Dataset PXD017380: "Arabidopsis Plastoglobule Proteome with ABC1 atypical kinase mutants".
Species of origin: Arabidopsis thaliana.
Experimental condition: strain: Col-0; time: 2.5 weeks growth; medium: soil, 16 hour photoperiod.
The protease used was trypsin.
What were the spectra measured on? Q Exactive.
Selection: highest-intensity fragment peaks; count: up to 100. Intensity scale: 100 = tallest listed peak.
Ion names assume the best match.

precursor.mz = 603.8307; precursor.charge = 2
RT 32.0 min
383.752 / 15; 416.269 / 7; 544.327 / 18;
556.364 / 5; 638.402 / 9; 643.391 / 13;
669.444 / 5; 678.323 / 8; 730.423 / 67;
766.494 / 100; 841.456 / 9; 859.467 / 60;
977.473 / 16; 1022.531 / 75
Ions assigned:
- y4, 544.327
- y5, 643.391
- y6, 730.423
- y7, 859.467
- y8, 1022.531
- y7-H2O, 841.456
Likeliest peptide: ALYESVQQLR
ID confidence: 99%
Modified residues: none
Theoretical neutral mass: 1205.6404 Da
Mass error: +5.3 ppm
Bond coverage: 5 of 9
Stretches of unproven order: A1-L2, Q7-R10